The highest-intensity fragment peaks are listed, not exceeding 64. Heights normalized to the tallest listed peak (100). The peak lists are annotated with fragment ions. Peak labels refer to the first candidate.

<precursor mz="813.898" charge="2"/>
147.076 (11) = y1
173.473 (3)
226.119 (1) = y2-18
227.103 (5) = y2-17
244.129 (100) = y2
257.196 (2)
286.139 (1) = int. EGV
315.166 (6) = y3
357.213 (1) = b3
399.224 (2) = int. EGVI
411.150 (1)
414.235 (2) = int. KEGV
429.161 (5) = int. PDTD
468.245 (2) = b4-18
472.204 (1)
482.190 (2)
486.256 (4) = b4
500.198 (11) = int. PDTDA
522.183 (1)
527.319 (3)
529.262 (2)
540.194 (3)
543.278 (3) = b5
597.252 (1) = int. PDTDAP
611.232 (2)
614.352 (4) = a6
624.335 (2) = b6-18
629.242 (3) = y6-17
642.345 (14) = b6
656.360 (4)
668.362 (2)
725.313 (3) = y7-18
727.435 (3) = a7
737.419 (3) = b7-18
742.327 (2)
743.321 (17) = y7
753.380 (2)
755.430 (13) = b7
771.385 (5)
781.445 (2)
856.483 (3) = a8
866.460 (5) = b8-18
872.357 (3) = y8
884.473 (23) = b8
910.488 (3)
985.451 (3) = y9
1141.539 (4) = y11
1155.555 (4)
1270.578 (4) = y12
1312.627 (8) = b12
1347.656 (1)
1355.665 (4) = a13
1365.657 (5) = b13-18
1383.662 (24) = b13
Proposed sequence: IDKEGVIEPDTDAPQ
Certainty: high
Close rivals: none in contention
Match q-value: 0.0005 | Order taken from the database: I1-K3, P9-D12

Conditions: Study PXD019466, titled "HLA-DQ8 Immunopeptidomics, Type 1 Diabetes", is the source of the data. Biological source: Homo sapiens. Conditions of this sample: material: B lymphoblastoid cells (EBV-transformed), HLA-DQ8 immunopurified peptides; extract: anti-HLA-DQ immunoaffinity, acid elution. The spectra come from peptides that were not subjected to protease digestion. Mass spectrometer used: Orbitrap Fusion.